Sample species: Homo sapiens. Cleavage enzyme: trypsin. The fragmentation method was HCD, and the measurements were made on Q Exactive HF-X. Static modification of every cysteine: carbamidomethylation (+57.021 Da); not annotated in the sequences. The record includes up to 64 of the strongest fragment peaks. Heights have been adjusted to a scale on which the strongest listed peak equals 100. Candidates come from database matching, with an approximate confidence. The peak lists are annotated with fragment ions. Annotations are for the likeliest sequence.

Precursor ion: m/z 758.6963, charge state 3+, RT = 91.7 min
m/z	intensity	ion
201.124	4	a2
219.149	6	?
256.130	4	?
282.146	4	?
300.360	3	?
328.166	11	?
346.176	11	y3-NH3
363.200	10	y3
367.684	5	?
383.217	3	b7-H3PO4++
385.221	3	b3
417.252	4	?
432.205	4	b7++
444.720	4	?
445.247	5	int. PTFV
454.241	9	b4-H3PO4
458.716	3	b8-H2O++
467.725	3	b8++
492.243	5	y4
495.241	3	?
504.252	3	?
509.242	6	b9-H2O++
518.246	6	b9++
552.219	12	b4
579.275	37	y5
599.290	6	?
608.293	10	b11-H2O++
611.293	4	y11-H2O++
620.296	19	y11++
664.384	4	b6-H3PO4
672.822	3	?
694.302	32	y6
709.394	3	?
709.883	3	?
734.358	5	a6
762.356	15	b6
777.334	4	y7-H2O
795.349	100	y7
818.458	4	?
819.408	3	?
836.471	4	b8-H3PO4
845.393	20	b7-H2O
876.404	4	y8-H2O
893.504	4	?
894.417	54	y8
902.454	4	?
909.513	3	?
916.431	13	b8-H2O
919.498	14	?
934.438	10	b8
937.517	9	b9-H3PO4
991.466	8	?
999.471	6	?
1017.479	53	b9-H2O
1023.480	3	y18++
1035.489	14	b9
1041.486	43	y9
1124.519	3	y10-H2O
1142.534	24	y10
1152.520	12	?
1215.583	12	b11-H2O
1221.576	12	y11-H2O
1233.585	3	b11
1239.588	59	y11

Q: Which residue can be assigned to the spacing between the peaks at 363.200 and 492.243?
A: Subtraction gives 129.043, which matches the residue mass of glutamate (E) (129.043).

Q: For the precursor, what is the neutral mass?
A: The neutral mass is 2273.067 Da, from (m/z − 1.00728) × 3.

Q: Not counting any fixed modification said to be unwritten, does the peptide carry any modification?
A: Yes. Reportable: phosphorylation on S4.

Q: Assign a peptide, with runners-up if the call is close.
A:
1) DLRS[Phospho]PLTATPTFVTDSESTR (confidence 0.99)